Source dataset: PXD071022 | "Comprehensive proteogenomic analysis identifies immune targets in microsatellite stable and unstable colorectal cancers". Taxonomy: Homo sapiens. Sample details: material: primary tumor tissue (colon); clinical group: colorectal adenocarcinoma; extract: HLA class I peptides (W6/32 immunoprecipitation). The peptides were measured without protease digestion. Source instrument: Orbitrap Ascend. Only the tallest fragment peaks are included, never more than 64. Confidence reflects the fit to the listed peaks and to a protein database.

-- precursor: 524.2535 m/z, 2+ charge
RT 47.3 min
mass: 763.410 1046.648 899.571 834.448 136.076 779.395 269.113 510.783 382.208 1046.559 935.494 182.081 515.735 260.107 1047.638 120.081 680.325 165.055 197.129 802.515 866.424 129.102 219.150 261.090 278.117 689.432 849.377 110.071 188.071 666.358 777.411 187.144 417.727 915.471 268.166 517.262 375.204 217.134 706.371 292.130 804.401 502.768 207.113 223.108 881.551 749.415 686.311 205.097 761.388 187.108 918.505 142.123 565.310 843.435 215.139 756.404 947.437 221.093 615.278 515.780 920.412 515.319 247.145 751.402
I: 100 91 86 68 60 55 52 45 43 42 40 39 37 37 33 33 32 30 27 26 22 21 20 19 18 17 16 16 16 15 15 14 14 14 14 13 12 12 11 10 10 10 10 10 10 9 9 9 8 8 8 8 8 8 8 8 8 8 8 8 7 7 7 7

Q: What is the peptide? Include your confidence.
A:
#1 KSSDVYVSY | confident

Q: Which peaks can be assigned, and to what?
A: 182.081 -> y1, 269.113 -> y2, 517.262 -> b5, 680.325 -> b6, 779.395 -> b7, 866.424 -> b8, 761.388 -> b7-H2O, 751.402 -> a7, 136.076 -> imm(Y)

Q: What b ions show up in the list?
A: b5, b6, b7 and b8.

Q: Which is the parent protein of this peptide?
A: Sortilin-related receptor (SORL1, Q92673), residues 131 to 139.

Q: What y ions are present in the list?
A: y1 and y2.